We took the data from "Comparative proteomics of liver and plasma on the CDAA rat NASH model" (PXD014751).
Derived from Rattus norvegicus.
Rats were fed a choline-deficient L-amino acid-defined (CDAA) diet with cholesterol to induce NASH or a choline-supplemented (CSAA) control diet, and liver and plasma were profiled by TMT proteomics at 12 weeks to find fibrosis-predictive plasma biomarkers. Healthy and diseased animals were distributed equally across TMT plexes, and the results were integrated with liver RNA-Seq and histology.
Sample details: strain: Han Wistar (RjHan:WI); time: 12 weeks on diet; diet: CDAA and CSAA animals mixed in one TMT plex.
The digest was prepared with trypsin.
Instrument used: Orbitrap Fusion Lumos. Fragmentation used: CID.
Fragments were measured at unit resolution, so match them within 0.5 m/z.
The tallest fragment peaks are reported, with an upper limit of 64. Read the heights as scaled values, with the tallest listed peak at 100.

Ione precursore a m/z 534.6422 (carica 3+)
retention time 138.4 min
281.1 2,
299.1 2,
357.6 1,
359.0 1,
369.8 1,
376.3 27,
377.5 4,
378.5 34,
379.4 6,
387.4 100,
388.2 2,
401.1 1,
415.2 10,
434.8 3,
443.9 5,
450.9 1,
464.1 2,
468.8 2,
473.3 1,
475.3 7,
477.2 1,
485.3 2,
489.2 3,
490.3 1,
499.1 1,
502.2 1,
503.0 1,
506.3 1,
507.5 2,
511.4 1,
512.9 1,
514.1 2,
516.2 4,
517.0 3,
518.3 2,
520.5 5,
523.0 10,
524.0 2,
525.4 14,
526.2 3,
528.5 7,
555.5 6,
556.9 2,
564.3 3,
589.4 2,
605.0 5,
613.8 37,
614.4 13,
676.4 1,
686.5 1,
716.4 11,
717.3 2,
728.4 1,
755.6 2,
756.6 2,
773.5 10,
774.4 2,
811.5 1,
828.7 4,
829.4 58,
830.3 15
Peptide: [TMT6plex]-DLEEIPSNVK[TMT6plex] 99%
Molecular formula: C65[13C]8H122N14[15N]2O23
Theoretical neutral mass: 1600.9078 Da
Precursor mass error: -1.9 ppm
Explained intensity: 63%
Bond coverage: 5 of 9
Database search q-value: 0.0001
Precursor neutral mass: 1600.905 Da
Stretches of unproven order: D1-E4, P6-S7
Ions assigned: {"y1": 376.3, "y1 isotope": 377.5, "y5++": 387.4, "b5++": 415.2, "y6++": 443.9, "y2": 475.3, "y3": 589.4, "b9++": 613.8, "b4": 716.4, "b4 isotope": 717.3, "y5": 773.5, "y5 isotope": 774.4, "b5": 829.4, "b5 isotope": 830.3}